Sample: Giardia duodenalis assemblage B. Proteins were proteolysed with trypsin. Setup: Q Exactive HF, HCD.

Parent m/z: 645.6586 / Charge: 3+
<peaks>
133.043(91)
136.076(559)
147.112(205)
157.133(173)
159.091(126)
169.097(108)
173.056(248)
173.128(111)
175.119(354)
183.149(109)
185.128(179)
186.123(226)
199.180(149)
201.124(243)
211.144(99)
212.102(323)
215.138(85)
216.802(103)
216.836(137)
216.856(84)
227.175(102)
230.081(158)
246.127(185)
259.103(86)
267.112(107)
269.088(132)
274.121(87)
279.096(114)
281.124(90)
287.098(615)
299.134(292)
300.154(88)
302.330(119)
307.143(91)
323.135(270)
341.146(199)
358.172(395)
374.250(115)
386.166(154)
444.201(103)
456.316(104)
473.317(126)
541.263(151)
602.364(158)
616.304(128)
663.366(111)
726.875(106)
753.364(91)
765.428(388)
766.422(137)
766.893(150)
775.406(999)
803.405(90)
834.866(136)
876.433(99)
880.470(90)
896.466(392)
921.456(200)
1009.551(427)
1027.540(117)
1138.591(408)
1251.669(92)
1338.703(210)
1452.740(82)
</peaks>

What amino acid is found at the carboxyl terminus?
The residue is arginine (R).

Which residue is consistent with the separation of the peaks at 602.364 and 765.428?
The distance between the peaks is 163.064, which fits the residue mass of tyrosine (Y), 163.063.

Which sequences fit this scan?
* GDNVPNSLELMYEVAKR: 99%

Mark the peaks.
immonium Y	136.076
b2	173.056
internal SL-28	173.128
y1	175.119
internal SL	201.124
internal PN	212.102
a3	259.103
b3-18	269.088
internal PNS-18	281.124
b3	287.098
internal PNS	299.134
internal EVA	300.154
a4	358.172
y3	374.250
b4	386.166
y4	473.317
internal PNSLE	541.263
y5	602.364
y12(2+)	726.875
y6	765.428
y13-17(2+)	766.893
y13(2+)	775.406
y7	896.466
y8	1009.551
y9	1138.591
y10	1251.669
y11	1338.703
y12	1452.740